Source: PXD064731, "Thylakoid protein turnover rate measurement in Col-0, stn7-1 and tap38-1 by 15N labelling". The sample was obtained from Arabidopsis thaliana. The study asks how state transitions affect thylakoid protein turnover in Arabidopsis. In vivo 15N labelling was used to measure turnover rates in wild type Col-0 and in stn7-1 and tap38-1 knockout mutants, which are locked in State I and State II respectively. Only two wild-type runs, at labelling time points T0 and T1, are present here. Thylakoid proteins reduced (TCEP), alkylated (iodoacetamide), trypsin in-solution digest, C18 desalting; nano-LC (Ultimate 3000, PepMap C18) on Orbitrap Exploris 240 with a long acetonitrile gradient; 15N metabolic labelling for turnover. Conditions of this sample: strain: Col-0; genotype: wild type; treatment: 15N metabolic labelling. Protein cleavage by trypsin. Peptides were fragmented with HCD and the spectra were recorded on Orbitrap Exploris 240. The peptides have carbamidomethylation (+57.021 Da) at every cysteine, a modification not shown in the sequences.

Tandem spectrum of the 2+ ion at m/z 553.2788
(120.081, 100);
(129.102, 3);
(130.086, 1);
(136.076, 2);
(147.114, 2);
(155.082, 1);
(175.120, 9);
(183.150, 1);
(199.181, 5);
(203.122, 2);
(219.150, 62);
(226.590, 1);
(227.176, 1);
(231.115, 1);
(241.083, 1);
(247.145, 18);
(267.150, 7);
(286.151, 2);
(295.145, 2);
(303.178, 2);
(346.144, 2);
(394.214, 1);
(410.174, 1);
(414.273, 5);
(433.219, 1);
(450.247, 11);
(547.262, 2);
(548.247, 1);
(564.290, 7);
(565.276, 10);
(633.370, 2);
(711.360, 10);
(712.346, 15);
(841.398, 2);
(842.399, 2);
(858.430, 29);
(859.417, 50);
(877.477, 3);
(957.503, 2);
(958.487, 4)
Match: VFFFFDQR [80%]; alternatively VFFFDFQR [20%]
These differ by one swap of neighbours.
Peak assignments for the first candidate:
(120.081, 100) "immonium F";
(129.102, 3) "unknown";
(130.086, 1) "unknown";
(136.076, 2) "unknown";
(147.114, 2) "unknown";
(155.082, 1) "unknown";
(175.120, 9) "y1";
(183.150, 1) "unknown";
(199.181, 5) "unknown";
(203.122, 2) "unknown";
(219.150, 62) "a2";
(226.590, 1) "unknown";
(227.176, 1) "unknown";
(231.115, 1) "unknown";
(241.083, 1) "unknown";
(247.145, 18) "b2";
(267.150, 7) "internal-FF-28";
(286.151, 2) "y2-17";
(295.145, 2) "internal-FF";
(303.178, 2) "y2";
(346.144, 2) "unknown";
(394.214, 1) "b3";
(410.174, 1) "internal-FFD";
(414.273, 5) "unknown";
(433.219, 1) "unknown";
(450.247, 11) "unknown";
(547.262, 2) "y4-18";
(548.247, 1) "y4-17";
(564.290, 7) "unknown";
(565.276, 10) "y4";
(633.370, 2) "unknown";
(711.360, 10) "unknown";
(712.346, 15) "y5";
(841.398, 2) "y6-18";
(842.399, 2) "unknown";
(858.430, 29) "unknown";
(859.417, 50) "y6";
(877.477, 3) "unknown";
(957.503, 2) "unknown";
(958.487, 4) "unknown"